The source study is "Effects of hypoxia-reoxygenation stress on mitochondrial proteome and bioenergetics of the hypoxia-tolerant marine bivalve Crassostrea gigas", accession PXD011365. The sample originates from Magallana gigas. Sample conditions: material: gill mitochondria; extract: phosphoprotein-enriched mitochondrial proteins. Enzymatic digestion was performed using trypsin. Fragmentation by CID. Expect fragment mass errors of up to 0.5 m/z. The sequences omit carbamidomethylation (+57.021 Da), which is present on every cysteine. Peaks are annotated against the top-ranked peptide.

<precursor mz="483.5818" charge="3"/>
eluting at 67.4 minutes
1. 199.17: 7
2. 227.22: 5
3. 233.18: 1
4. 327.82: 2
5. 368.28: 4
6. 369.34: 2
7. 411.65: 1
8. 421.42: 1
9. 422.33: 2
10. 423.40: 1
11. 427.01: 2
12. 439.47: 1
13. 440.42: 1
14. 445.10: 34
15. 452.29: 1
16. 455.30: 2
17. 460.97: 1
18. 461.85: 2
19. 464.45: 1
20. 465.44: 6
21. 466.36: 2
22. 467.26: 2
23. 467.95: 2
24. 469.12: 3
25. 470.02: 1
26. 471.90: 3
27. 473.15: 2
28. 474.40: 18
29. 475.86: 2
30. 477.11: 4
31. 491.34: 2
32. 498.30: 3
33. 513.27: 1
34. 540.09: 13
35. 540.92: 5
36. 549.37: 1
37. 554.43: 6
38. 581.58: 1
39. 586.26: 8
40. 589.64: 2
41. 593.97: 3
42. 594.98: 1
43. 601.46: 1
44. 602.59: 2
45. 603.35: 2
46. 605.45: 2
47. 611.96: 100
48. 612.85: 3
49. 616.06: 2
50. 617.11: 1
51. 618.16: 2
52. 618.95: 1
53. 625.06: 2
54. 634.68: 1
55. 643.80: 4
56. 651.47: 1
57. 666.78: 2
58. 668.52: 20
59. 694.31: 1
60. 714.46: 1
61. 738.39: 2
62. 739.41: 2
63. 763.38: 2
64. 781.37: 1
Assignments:
- 554.43: y(9)(2+)
- 611.96: y(10)(2+)
- 668.52: y(11)(2+)
- 227.22: b(2)
- 474.40: y(4)-NH3
- 199.17: a(2)
Suggested sequence: ILDMKDEIETNK [firm, 99%]
PTMs: none; Theoretical neutral mass: 1447.7228 Da; Backbone bonds with an ion: 3 of 11; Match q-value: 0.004; Measured neutral mass: 1447.724 Da